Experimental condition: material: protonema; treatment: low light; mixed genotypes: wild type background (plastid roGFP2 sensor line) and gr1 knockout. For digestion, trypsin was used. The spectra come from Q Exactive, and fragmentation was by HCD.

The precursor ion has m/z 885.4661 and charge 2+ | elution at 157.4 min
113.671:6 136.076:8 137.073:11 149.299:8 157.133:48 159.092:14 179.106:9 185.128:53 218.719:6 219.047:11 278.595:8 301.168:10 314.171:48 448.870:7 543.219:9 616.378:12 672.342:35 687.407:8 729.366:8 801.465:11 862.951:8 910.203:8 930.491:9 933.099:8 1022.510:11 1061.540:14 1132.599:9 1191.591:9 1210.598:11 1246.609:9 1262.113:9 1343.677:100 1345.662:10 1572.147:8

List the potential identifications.
* AIELPNAMENAGASLIR, confident, 99%

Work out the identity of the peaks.
616.378 = y6; 687.407 = y7; 801.465 = y8; 930.491 = y9; 1061.540 = y10; 1132.599 = y11; 1246.609 = y12; 1343.677 = y13; 672.342 = y13++; 185.128 = b2; 314.171 = b3; 157.133 = a2; 543.219 = internal PNAME